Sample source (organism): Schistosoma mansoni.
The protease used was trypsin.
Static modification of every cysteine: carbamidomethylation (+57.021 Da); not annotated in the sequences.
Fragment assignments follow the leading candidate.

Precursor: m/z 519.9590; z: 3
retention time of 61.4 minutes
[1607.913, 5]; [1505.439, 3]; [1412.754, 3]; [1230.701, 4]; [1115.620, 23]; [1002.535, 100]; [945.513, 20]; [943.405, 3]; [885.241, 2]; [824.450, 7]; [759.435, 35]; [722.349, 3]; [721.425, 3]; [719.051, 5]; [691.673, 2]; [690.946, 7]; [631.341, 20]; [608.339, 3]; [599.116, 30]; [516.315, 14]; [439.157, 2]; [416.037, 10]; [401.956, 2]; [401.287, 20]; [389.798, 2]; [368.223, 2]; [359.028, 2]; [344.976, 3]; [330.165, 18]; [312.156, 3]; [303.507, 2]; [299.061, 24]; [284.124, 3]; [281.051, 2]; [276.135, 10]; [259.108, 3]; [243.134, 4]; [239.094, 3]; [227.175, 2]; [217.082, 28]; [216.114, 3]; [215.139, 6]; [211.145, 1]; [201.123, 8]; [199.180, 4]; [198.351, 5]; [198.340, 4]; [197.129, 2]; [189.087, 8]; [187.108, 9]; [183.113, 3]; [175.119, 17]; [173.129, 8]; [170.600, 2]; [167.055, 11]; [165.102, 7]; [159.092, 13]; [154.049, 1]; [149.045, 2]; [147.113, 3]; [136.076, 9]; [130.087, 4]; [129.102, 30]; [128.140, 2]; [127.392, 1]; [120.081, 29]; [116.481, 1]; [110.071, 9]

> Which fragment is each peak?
{"175.119": "y1", "401.287": "y3", "516.315": "y4", "631.341": "y5", "759.435": "y6", "945.513": "y7", "1002.535": "y8", "1115.620": "y9", "201.123": "b2", "330.165": "b3", "183.113": "b2-18", "312.156": "b3-18", "173.129": "a2", "189.087": "internal SE-28", "199.180": "internal LL-28", "215.139": "internal EL-28", "217.082": "internal SE", "227.175": "internal LL", "243.134": "internal EL", "159.092": "immonium W"}

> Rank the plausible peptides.
* ISELLGWKDDLLR	99%

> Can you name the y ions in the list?
y1, y3, y4, y5, y6, y7, y8 and y9.